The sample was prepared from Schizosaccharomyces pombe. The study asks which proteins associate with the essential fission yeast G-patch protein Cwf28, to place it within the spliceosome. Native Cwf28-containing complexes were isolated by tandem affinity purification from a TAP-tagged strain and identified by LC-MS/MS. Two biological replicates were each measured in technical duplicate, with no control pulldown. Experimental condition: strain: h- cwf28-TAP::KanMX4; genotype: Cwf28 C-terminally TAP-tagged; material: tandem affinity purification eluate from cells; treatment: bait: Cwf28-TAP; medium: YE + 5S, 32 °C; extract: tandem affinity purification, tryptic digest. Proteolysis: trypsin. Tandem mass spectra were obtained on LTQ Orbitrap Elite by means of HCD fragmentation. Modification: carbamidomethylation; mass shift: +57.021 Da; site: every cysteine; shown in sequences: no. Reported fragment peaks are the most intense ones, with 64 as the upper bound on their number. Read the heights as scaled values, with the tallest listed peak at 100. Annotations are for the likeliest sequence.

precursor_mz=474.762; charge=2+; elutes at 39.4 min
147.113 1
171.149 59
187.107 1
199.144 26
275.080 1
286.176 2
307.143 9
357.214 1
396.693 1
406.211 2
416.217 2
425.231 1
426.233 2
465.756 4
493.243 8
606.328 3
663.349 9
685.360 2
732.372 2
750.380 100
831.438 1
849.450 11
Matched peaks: 750.38 is y7; 171.15 is a2; 199.14 is b2; 849.45 is y8; 663.35 is y6; 307.14 is y2; 493.24 is y4; 465.76 is p-H2O²⁺; 606.33 is y5; 406.21 is y3; 286.18 is b3; 732.37 is y7-H2O; 187.11 is int VS; 831.44 is y8-H2O; 147.11 is y1; 425.23 is y8²⁺; 357.21 is int VSGL
Proposed sequence: VVSGLSVCK
Est. probability: 99%
Also possible: none found
PTMs: only the fixed ones | Elemental formula: C40H73N11O13S | Theoretical neutral mass: 947.5110 Da | Intensity explained: 97% | Taxon: Schizosaccharomyces pombe | Residues whose order the peaks leave open: none